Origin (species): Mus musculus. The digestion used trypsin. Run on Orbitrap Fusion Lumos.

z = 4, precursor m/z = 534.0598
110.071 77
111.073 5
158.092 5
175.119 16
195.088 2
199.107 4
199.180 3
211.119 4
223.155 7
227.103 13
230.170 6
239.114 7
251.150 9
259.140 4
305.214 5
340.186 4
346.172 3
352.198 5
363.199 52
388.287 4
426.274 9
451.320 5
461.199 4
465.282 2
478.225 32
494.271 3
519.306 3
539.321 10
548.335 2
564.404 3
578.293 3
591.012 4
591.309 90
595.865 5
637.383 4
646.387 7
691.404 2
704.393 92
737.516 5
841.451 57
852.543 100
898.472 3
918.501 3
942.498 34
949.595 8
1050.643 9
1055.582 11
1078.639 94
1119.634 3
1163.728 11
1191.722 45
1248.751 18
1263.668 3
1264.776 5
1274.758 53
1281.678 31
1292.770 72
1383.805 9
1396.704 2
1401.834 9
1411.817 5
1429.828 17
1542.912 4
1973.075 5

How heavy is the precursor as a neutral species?
Applying (m/z − 1.00728) × 4 yields 2132.210 Da.

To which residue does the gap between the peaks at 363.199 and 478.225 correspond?
The step is 115.026; aspartate (D) has residue mass 115.027 and matches it.

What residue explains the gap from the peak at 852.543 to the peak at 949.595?
The peaks are 97.052 apart, matching proline (P) with residue mass 97.053.

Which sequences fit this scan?
#1 (+304.21)-K(+304.21)DPEITHLIDSTR [secure]

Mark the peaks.
175.12 is y1; 363.20 is y3; 478.23 is y4; 591.31 is y5; 704.39 is y6; 841.45 is y7; 942.50 is y8; 1055.58 is y9; 1281.68 is y11; 1396.70 is y12; 737.52 is b1; 852.54 is b2; 949.60 is b3; 1078.64 is b4; 1191.72 is b5; 1292.77 is b6; 1429.83 is b7; 1542.91 is b8; 591.01 is b10^3; 158.09 is y1-17; 259.14 is y2-17; 346.17 is y3-17; 461.20 is y4-17; 1263.67 is y11-18; 1274.76 is b6-18; 1411.82 is b7-18; 1050.64 is a4; 1163.73 is a5; 1264.78 is a6; 1401.83 is a7; 199.11 is int. PE-28; 211.12 is int. TH-28; 223.16 is int. HL-28; 227.10 is int. PE; 239.11 is int. TH; 251.15 is int. HL; 340.19 is int. PEI; 352.20 is int. ITH; 465.28 is int. ITHL; 578.29 is int. PEITH; 110.07 is Imm-H; 305.21 is cleaved tag; 111.07 is Imm-H M+1

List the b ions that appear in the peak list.
b1, b2, b3, b4, b5, b6, b7, b8 and b10.

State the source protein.
Carboxypeptidase M (Cpm, Q80V42), residues 106 to 118.

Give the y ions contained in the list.
y1, y3, y4, y5, y6, y7, y8, y9, y11 and y12.